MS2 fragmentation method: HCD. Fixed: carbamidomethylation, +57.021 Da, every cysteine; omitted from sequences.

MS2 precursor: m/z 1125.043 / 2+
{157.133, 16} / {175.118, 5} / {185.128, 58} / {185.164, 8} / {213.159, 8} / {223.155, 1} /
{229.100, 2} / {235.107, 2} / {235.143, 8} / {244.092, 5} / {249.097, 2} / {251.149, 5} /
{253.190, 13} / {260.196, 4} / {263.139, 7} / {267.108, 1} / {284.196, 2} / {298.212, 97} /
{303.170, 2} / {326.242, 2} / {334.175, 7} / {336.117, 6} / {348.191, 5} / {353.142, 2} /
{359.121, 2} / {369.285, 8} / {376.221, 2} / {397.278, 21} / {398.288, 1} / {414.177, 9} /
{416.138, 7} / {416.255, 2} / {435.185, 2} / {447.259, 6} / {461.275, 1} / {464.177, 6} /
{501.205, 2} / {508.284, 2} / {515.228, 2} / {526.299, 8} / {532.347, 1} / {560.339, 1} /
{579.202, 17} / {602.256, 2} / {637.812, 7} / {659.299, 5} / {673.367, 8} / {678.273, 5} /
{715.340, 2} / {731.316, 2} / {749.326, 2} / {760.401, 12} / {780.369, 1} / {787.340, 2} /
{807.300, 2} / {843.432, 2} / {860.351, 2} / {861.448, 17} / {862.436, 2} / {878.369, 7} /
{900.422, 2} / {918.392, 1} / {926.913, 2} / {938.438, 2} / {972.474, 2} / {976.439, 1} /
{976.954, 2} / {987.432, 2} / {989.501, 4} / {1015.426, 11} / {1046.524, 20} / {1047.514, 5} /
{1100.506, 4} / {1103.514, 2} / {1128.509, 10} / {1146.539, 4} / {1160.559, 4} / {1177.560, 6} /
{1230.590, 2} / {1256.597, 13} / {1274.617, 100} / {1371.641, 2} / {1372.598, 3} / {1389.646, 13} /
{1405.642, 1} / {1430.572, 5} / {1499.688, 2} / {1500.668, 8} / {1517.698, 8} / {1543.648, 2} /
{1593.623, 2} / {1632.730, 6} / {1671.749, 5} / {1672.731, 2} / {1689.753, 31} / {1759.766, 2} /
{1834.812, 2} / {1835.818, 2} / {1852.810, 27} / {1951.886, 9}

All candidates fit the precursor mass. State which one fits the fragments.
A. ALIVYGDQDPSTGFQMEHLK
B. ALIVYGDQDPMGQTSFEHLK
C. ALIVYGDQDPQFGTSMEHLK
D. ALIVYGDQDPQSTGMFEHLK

(B)

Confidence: 0.99
Interpreted peaks:
ion	m/z
y11	1274.617
b3	298.212
b2	185.128
y15	1689.753
b4	397.278
y9	1046.524
y7	861.448
a2	157.133
y12	1389.646
y11-H2O	1256.597
y6	760.401
int FEH	414.177
y17	1951.886
y5	673.367
y13-NH3	1500.668
int IV-CO	185.164
y4	526.299
y13	1517.698
int IV	213.159
a4	369.285
int VY-CO	235.143
int GDQD	416.138
int VY	263.139
y11++	637.812
y14	1632.730
int YGD	336.117
int YGDQ	464.177
y10	1177.560
int DQ	244.092
int HL	251.149
y15-H2O	1671.749
y8	989.501
y2	260.196
y12-NH3	1372.598
int VYGD	435.185
b17-NH3	1835.818
int SFEH	501.205
y8-NH3	972.474
int IVY	376.221
int DQD	359.121
y13-H2O	1499.688
int PMGQTS	602.256
y4-H2O	508.284
b17-H2O	1834.812
y16++	926.913
int SF	235.107
int PMGQT	515.228
b13-NH3	1371.641
int EH-H2O	249.097
int LIV	326.242
b8-NH3	843.432
int PM	229.100
y15-NH3	1672.731
b5	560.339
y16-NH3++	918.392
y17++	976.439
int HL-CO	223.155
a5	532.347
int EH	267.108